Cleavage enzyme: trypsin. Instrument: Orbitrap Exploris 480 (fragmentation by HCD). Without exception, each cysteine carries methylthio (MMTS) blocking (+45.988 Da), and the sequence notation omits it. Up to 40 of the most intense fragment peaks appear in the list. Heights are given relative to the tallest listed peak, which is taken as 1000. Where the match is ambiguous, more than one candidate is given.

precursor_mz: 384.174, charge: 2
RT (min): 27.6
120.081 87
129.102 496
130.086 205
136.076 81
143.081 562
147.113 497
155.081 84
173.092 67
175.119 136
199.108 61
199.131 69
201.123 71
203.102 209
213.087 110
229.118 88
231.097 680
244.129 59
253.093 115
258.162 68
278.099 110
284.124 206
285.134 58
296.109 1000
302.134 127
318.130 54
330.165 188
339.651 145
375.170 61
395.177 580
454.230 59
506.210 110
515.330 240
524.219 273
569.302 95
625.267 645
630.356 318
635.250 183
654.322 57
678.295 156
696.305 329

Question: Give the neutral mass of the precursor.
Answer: 766.333 Da, which is the difference m/z − 1.00728 multiplied by 2.

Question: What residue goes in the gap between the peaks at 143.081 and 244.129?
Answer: Observed 101.048, residue mass 101.048, matched to threonine (T).

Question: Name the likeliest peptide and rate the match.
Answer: AATEVCK (99%)

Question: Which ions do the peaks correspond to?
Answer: y1-H2O 129.102, y1-NH3 130.086, b2 143.081, y1 147.113, AT-H2O internal 155.081, AT internal 173.092, EV-CO internal 201.123, TE-CO internal 203.102, TE-H2O internal 213.087, EV internal 229.118, TE internal 231.097, b3 244.129, y2-H2O 278.099, ATE-H2O internal 284.124, y2 296.109, ATE internal 302.134, TEV internal 330.165, y6-H2O^2+ 339.651, prec-H2O^2+ 375.170, y3 395.177, b5-H2O 454.230, y4-H2O 506.210, y4 524.219, y5 625.267, y6-H2O 678.295, y6 696.305